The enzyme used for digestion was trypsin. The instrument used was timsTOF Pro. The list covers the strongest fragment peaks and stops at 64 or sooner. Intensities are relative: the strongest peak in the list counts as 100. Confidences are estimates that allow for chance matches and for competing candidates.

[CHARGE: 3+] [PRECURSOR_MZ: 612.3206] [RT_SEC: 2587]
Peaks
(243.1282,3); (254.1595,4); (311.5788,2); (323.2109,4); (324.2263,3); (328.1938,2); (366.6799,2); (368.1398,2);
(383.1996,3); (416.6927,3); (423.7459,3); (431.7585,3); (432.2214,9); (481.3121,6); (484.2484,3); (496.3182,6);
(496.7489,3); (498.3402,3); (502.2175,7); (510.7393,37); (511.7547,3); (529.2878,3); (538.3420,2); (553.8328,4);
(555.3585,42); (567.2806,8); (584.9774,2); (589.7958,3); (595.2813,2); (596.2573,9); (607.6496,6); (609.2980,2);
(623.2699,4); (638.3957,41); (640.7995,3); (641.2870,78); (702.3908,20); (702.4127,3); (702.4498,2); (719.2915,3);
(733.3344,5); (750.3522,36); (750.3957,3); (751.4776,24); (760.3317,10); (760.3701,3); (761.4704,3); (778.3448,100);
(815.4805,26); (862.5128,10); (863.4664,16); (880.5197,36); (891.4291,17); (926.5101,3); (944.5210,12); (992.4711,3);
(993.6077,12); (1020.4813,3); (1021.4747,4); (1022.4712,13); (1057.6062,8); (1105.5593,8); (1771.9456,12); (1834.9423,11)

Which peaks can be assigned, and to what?
b6: 778.3448
b5: 641.2870
y5: 555.3585
y6-CH4SO: 638.3957
b8++: 510.7393
y8-CH4SO: 880.5197
a6: 750.3522
y7: 815.4805
y7-CH4SO: 751.4776
y6: 702.3908
b7: 891.4291
y9-CH4SO: 993.6077
y8: 944.5210
precursor: 1834.9423
b6-H2O: 760.3317
b9++: 567.2806
y9: 1057.6062
y4-NH3: 481.3121
b2: 254.1595
b5-H2O: 623.2699
a8: 992.4711
b8: 1020.4813
y4: 498.3402
b10++: 640.7995
PII internal: 324.2263
y8-H2O: 926.5101
b3: 383.1996

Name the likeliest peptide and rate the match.
RPEEEHLEIM[+15.9949]GPIIR (prob. 99%)

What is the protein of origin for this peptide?
ferroxidase (hephl1a, A0A6P6LAU2, Carassius auratus), residues 798 to 812 (not unique: other genes encoding it, 5).

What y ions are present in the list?
y4, y5, y6, y7, y8 and y9.

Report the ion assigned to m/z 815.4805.
The peak at m/z 815.4805 comes from y7, that is, the last 7 residues (IMGPIIR), charge 1+.